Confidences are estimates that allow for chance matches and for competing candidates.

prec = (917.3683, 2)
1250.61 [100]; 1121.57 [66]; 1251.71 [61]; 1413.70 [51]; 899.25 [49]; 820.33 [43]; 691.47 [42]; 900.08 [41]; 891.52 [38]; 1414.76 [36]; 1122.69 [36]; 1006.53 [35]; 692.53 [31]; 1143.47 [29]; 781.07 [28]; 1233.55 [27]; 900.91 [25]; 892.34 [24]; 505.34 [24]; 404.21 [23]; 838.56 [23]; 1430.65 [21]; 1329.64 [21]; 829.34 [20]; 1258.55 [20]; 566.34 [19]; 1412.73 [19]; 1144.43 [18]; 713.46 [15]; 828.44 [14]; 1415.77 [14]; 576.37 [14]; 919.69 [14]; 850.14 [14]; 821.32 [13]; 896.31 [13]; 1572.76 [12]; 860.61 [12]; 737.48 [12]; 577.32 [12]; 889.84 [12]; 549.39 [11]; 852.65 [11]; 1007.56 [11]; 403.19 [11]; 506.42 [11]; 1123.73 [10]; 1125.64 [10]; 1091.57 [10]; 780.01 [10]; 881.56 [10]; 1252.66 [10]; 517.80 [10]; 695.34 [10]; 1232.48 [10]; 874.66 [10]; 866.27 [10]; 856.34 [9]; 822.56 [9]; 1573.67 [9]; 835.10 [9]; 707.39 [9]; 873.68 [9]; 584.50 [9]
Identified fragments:
y5: 505.34
y6 +A: 576.37
y7 +D: 691.47
y8 +E: 820.33
y9 +A: 891.52
y10 +D: 1006.53
y11 +D: 1121.57
y12 +E: 1250.61
y13 +Y: 1413.70
y13²⁺: 707.39
y14²⁺ +F: 781.07
y15²⁺ +D: 838.56
b6: 713.46
b7 +D: 828.44
b10 +DAE: 1143.47
b11 +D: 1258.55
b12 +A: 1329.64
b13 +T: 1430.65
b15 +AA: 1572.76
y12-NH3: 1233.55
b4-H2O: 403.19
b5-H2O: 566.34
b6-H2O: 695.34
y4 or b4-NH3: 404.21
y5 13C: 506.42
y8 13C: 821.32
y9 13C: 892.34
y10 13C: 1007.56
y11 13C: 1122.69
b10 13C: 1144.43
y12 13C: 1251.71
y13 13C: 1414.76
b15 13C: 1573.67
Ranking:
1. SADFYEDDAEDATAADK: 99%
Theoretical neutral mass: 1832.7224 Da | Error: -0.2 ppm | Explained intensity: 67% | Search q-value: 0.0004 | Protein: Uncharacterized conserved protein YqhQ (SAMN02745229_02438, A0A1M5ZN85) | Protein positions: 81-97 | Protein's organism: Butyrivibrio fibrisolvens | Neutral mass: 1832.722 Da | Order taken from the database: S1-A2, D16-K17

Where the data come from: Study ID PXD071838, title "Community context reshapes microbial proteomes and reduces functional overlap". The proteins underwent trypsin digestion. The data were collected using CID fragmentation. Fragment masses are of low resolution, good to about 0.5 m/z.